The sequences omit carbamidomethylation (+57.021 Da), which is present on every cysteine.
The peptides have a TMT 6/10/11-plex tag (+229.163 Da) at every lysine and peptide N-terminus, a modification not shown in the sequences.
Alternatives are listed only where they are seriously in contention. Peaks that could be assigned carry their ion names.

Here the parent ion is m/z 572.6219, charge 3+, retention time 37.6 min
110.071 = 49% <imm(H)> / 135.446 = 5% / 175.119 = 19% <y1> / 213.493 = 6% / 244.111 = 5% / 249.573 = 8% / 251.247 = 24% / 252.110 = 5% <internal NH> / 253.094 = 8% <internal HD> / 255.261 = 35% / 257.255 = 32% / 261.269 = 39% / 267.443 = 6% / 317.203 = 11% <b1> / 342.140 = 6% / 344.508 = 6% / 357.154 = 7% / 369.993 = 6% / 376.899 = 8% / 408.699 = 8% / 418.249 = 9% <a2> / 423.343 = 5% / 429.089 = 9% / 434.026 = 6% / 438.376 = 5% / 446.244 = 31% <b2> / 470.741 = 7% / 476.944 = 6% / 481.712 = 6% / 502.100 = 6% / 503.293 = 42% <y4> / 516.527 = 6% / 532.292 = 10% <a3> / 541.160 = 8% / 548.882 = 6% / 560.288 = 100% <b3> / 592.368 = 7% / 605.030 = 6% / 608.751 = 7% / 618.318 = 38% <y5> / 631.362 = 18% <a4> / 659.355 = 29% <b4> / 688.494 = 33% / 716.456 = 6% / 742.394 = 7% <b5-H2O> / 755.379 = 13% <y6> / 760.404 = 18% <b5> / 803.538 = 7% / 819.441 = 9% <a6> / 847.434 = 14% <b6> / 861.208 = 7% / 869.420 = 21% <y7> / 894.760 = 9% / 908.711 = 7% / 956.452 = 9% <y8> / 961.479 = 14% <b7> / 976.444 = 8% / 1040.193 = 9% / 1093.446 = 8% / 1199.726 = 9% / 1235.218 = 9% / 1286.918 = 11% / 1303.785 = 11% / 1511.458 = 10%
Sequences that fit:
1. SENVTSNHDSLQR (confidence 99%)
Modified residues: only the fixed ones
Chemical formula: C66[13C]4H115N22[15N]O27
Monoisotopic mass: 1714.8437 Da
Mass error: +0.1 ppm
Share of listed intensity explained: 52%
Cleavages seen: 10 of 12
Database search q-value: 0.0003
Protein: Sulfhydryl light chain (MGAL_10B030682, A0A8B6HRK0)
Protein positions: 752-764
Organism: Mytilus galloprovincialis
Observed mass: 1714.844 Da

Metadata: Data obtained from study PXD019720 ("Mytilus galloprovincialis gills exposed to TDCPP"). The sample was sourced from Mytilus galloprovincialis. The sample: run type: fraction series; material: gills; mixed conditions: control, solvent control (acetone) and TDCPP 10 µg/L at 7 and 28 days; extract: high pH reversed-phase peptide fraction; fraction: fraction 4. The sample was digested using trypsin. The mass spectrometer used for acquisition was LTQ Orbitrap Elite.